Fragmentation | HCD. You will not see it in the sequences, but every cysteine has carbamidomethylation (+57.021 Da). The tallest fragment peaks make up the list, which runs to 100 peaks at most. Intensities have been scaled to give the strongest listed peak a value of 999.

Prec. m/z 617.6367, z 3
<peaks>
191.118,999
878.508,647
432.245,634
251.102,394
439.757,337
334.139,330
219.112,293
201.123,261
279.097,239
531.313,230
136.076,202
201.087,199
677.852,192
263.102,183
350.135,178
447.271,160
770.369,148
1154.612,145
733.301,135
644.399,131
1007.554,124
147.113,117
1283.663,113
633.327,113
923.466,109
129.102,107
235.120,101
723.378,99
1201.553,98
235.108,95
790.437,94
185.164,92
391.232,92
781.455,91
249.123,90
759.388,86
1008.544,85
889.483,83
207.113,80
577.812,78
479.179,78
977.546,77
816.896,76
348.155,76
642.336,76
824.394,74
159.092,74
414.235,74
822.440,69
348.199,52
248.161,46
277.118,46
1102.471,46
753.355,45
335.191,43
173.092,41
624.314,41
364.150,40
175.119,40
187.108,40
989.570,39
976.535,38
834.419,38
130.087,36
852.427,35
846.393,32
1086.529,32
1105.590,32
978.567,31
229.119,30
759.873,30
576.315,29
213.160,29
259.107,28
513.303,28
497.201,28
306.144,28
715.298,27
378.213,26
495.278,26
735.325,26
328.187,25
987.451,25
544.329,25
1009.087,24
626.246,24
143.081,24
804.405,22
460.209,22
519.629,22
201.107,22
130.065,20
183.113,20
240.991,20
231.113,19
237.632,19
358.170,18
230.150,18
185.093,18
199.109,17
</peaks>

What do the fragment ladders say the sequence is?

The neutral mass is 1849.888 Da for the 3+ precursor at m/z 617.6367.

The y ions, taken from the C-terminus, build up from water plus a proton (19.018):
y1 147.113: +128.095 = K
y2 248.161: +101.048 = T
y3 335.191: +87.030 = S
y4 432.245: +97.054 = P
y5 531.313: +99.068 = V
y6 644.399: +113.086 = L/I
y7 781.455: +137.056 = H
y8 878.508: +97.053 = P
y9 1007.554: +129.046 = E
y10 1154.612: +147.058 = F
y11 1283.663: +129.051 = E
Last y ion to whole peptide (MH+): 567.23 = residues left unassigned

Series: b; read from: N-terminus; start: a proton (1.007):
b2 219.112: +218.105 = possibly A + F
b3 334.139: +115.027 = D
b4 497.201: +163.062 = Y

From b 497.201, y 1283.663 and the neutral mass: 71.04 = A

These singly charged ions give only part of the sequence: [gap 218.105]DYAEFEPHLVPSTK. Mass does not tell L from I, so L stands for either.

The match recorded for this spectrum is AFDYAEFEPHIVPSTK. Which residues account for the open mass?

Gap 218.105 -> AF (218.106)
Peptide mass: 1849.889 Da (calculated).

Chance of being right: 99%
Peak identities: 129.10 [y1-H2O] | 130.09 [y1-NH3] | 136.08 [Y immonium] | 147.11 [y1] | 159.09 [y3-H2O++] | 173.09 [internal-AE-CO] | 185.09 [internal-PS] | 185.16 [internal-IV-CO] | 191.12 [a2] | 201.09 [internal-AE] | 207.11 [internal-YA-CO] | 213.16 [internal-IV] | 219.11 [b2] | 230.15 [y2-H2O] | 235.11 [internal-YA] | 235.12 [internal-PH] | 248.16 [y2] | 249.12 [internal-EF-CO] | 251.10 [internal-DY-CO] | 259.11 [internal-EF-H2O] | 263.10 [internal-FD] | 277.12 [internal-EF] | 279.10 [internal-DY] | 306.14 [a3] | 334.14 [b3] | 335.19 [y3] | 348.16 [internal-AEF] | 350.14 [internal-DYA] | 364.15 [internal-YAE] | 391.23 [y7++] | 414.24 [y4-H2O] | 432.25 [y4] | 439.76 [y8++] | 447.27 [internal-PHIV] | 479.18 [internal-DYAE] | 495.28 [y9-H2O++] | 497.20 [b4] | 513.30 [y5-H2O] | 531.31 [y5] | 577.81 [y10++] | 633.33 [y11-H2O++] | 642.34 [y11++] | 644.40 [y6] | 677.85 [y12++] | 759.39 [y13++] | 781.46 [y7] | 816.90 [y14++] | 878.51 [y8] | 1007.55 [y9] | 1154.61 [y10] | 1283.66 [y11]